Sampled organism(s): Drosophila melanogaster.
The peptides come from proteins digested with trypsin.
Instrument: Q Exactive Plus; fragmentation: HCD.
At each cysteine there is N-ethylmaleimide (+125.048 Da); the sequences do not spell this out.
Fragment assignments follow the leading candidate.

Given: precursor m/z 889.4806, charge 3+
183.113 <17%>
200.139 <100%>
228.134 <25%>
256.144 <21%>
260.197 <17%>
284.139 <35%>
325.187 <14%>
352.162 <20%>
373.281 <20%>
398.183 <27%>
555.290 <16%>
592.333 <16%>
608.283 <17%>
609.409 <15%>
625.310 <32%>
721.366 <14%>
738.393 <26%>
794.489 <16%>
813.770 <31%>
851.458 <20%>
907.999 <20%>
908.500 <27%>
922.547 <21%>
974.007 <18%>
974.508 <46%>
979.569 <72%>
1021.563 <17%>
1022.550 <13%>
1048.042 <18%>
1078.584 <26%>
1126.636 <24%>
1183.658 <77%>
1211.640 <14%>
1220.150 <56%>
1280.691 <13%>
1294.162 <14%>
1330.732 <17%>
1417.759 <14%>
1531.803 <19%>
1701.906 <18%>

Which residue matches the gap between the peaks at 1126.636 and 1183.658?
The step is 57.022; glycine (G) has residue mass 57.021 and matches it.

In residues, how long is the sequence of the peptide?
Its length is 26 residues.

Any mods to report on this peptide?
The answer is no.

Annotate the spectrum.
200.14 -> a2+ | 1183.66 -> y12+ | 979.57 -> y10+ | 1220.15 -> y24++ | 284.14 -> int(PW) | 625.31 -> b5+ | 813.77 -> y24+++ | 908.50 -> y18++ isotope | 398.18 -> int(PWN) | 1078.58 -> y22++ | 228.13 -> b2+ | 1126.64 -> y11+ | 256.14 -> int(PW-CO) | 922.55 -> y9+ | 373.28 -> y3+ | 908.00 -> y18++ | 851.46 -> y17++ | 1531.80 -> y15+ | 1701.91 -> y17+ | 1021.56 -> y21++ | 260.20 -> y2+ | 1330.73 -> y13+ | 608.28 -> b5-NH3+ | 794.49 -> y7+ | 592.33 -> y12++ | 609.41 -> y5+ | 1417.76 -> y14+ | 1211.64 -> y24-NH3++ | 325.19 -> b3+ | 1022.55 -> b10+

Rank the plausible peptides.
NLPWNGGIIGLNSFGFGGANAHVILK (confidence 99%)